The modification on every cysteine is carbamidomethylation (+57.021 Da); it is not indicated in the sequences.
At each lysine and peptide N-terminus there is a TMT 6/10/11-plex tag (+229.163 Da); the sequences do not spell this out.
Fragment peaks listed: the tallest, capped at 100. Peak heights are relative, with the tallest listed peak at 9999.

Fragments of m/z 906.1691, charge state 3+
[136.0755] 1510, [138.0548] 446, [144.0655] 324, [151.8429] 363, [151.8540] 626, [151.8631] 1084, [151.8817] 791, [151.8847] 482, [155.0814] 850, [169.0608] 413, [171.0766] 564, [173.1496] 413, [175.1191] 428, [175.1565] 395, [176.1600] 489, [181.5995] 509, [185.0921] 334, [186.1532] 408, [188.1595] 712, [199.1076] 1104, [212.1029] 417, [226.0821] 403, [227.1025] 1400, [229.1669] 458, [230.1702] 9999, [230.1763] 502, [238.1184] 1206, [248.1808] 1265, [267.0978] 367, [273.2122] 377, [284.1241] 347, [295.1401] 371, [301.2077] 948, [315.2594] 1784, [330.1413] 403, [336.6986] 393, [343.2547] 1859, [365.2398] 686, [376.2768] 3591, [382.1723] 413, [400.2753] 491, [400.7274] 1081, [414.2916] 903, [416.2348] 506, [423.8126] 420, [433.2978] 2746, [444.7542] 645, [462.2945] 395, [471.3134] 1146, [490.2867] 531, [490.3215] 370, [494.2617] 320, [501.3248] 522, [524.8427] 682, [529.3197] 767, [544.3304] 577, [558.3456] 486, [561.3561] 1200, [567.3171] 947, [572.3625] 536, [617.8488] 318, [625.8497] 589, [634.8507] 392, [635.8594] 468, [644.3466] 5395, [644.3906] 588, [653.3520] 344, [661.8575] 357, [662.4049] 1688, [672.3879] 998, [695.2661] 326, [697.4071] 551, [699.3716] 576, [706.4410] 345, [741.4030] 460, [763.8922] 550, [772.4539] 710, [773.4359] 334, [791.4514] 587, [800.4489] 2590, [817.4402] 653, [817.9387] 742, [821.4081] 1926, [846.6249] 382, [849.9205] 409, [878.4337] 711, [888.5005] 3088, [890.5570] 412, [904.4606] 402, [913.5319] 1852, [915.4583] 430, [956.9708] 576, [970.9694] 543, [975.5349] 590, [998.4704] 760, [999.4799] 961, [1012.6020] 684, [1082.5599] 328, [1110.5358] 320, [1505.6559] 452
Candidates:
1. IQSNQLVAPEDEDSDIKK - 0.99
Calculated monoisotopic mass: 2715.4899 Da; Explained intensity: 33%; Bonds covered: 11 of 17; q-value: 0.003; Order not shown by the fragments: P9-D13, S14-D15, I16-K17
Interpreted peaks: 376.2768 [y1], 846.6249 [y3], 423.8126 [y3 2+], 524.8427 [y5 2+], 817.4402 [y10 2+], 343.2547 [b1], 471.3134 [b2], 558.3456 [b3], 672.3879 [b4], 800.4489 [b5], 913.5319 [b6], 1012.6020 [b7], 315.2594 [a1], 644.3906 [a4], 772.4539 [a5], 230.1702 [whole tag], 817.9387 [y10 2+ 13C]

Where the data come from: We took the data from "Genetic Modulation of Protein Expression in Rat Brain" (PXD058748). Taxon: Rattus norvegicus. Whole brain lysed in urea, Lys-C and trypsin digestion, 11-plex or 16-plex TMT labelling, offline basic reversed-phase fractionation, acidic LC-MS/MS on Orbitrap Fusion. The sample: material: whole brain. Peptides were generated by digestion with trypsin. These are HCD spectra acquired on Orbitrap Fusion.